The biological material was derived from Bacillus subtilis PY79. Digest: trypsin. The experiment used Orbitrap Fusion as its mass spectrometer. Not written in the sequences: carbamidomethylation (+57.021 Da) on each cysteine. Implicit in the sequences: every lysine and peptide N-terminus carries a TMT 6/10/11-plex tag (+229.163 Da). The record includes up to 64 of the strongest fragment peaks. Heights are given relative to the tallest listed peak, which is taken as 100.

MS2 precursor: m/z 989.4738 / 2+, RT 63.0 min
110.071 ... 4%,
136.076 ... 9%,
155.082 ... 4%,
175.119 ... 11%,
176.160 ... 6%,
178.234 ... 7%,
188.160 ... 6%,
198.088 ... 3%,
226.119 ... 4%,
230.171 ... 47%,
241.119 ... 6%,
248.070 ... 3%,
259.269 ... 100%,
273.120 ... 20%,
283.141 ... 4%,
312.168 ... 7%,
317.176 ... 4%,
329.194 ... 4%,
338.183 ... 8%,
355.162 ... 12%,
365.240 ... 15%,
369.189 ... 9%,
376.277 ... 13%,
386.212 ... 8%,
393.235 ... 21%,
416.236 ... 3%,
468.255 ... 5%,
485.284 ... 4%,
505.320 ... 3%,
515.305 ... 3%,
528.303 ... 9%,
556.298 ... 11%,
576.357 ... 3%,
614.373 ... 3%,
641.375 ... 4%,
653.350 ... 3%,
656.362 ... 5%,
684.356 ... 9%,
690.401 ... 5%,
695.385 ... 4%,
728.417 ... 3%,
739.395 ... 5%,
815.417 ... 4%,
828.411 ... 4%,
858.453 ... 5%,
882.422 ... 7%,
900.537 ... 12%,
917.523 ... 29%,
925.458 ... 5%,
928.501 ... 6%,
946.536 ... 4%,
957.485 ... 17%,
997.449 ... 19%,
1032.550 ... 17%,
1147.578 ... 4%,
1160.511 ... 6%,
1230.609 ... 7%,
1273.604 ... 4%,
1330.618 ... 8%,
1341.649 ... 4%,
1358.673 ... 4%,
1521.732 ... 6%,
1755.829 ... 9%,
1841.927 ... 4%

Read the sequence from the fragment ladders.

The precursor's neutral mass is 1976.933 Da, given m/z 989.4738 and charge 2+.

y series, read from the C-terminus, starting from water plus a proton (19.018):
y1 175.119: +156.101 = R
y3 329.194: +154.075 = a gap that could be G + P
y4 386.212: +57.018 = G
y5 485.284: +99.072 = V
y ion 641.375: +156.091 = a gap that could be R, or G + V
y ion 917.523: +276.148 = a gap that could be L/I + Y
y ion 1032.550: +115.027 = D
y ion 1147.578: +115.028 = D
From the last y ion to the whole peptide (MH+): 830.36 = a stretch of undetermined residues

b-ion series, N-terminus onward, starting at 1.007 (a proton):
b1 393.235: +392.228 = Y with the terminal +229.16
b2 556.298: +163.063 = Y
b3 684.356: +128.058 = Q

Between the cleavages of b 684.356 and y 1147.578, by the precursor mass: 147.01 = M(+15.99)

Reading, N- to C-terminus: YYQM[Oxidation]DD{276.148}{156.091}VG{154.075}R (unresolved stretches are given as masses).

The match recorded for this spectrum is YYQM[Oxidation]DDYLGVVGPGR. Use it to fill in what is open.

276.148 = YL (calculated 276.147)
156.091 = GV (calculated 156.090)
154.075 = PG (calculated 154.074)
Calculated mass 1976.951 Da; observed 1976.933 Da.

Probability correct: 0.90
Assigned peaks:
230.17	intact tag
917.52	y9
393.24	b1
997.45	b6-CH4SO
957.49	precursor-CH4SO++
1032.55	y10
365.24	a1
175.12	y1
556.30	b2
136.08	immonium Y
369.19	y4-NH3
684.36	b3
528.30	a2
386.21	y4
1330.62	b9-CH4SO
1230.61	y12-CH4SO
882.42	b5-CH4SO
312.17	y3-NH3
1160.51	b7-CH4SO
1521.73	y14-CH4SO
656.36	a3
468.26	y5-NH3
641.38	y7
1147.58	y11
485.28	y5
1273.60	b8-CH4SO
1358.67	y13-CH4SO
329.19	y3